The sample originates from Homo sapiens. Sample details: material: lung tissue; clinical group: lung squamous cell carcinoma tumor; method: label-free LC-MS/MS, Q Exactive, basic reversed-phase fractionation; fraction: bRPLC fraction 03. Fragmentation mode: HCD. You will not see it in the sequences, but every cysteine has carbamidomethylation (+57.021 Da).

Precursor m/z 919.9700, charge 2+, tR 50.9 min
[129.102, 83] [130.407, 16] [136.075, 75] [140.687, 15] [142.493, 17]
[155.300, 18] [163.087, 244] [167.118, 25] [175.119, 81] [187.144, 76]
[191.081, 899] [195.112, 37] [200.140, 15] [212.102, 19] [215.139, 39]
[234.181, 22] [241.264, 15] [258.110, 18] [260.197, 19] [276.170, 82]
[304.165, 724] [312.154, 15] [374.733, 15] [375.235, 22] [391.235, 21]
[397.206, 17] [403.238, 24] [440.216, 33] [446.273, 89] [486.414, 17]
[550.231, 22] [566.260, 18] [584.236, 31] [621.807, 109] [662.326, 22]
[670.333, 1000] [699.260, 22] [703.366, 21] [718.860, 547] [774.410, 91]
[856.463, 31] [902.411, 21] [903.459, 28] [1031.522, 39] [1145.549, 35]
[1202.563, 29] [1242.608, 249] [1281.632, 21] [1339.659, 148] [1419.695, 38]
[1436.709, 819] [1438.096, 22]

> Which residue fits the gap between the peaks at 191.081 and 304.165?
Observed 113.084, residue mass 113.084, matched to leucine or isoleucine (L/I).

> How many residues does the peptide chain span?
16 residues.

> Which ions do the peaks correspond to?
{"163.09": "a1", "167.12": "int. PP-CO", "175.12": "y1", "191.08": "b1", "195.11": "int. PP", "212.10": "int. PN", "258.11": "int. QE", "276.17": "y2", "304.17": "b2", "375.24": "y3", "391.24": "int. VPPP", "403.24": "b3", "446.27": "y4", "566.26": "int. PPNQE", "621.81": "y11++", "670.33": "y12++", "703.37": "y6", "718.86": "y13++", "774.41": "y7", "903.46": "y8", "1145.55": "y10", "1242.61": "y11", "1339.66": "y12", "1419.70": "y13-NH3", "1436.71": "y13"}

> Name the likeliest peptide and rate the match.
[Carbamyl]-FLVPPPNQEAQEAVTR
How sure: 99%

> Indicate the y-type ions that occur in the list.
y1, y2, y3, y4, y6, y7, y8, y10, y11, y12 and y13.

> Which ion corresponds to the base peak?
m/z: 670.333 | Ion: y12++ | Description: the last 12 residues (PPNQEAQEAVTR), charge 2+

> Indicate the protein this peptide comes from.
Plectin (PLEC, Q15149), residues 993 to 1008.